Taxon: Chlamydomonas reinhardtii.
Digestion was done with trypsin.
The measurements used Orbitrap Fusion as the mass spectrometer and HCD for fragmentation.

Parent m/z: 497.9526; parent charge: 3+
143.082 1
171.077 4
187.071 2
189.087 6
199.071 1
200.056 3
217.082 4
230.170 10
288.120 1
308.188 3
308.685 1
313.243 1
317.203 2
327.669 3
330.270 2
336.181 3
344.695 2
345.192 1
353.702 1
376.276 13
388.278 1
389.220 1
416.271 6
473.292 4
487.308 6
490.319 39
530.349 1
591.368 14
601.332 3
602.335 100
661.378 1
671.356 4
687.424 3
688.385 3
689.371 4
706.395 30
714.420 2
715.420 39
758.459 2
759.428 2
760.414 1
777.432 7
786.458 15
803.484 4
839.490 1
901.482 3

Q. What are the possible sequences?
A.
#1 [TMT6plex]-SVADLAN[Deamidated]TNK[TMT6plex]	0.99

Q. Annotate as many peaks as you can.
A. y(1) at 376.276 | y(2) at 490.319 | y(3) at 591.368 | y(4) at 706.395 | y(4)^2 at 353.702 | y(5) at 777.432 | y(5)^2 at 389.220 | b(1) at 317.203 | b(2) at 416.271 | b(3) at 487.308 | b(4) at 602.335 | b(5) at 715.420 | b(6) at 786.458 | b(7) at 901.482 | y(2)-NH3 at 473.292 | y(4)-H2O at 688.385 | y(4)-NH3 at 689.371 | y(4)-H2O^2 at 344.695 | y(4)-NH3^2 at 345.192 | y(5)-H2O at 759.428 | a(2) at 388.278 | a(5) at 687.424 | a(6) at 758.459 | int AD at 187.071 | int N[Deamidated]T-CO at 189.087 | int N[Deamidated]T-H2O at 199.071 | int N[Deamidated]T at 217.082 | int AN[Deamidated]T at 288.120 | cleaved tag at 230.170

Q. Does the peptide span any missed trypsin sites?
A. It has none.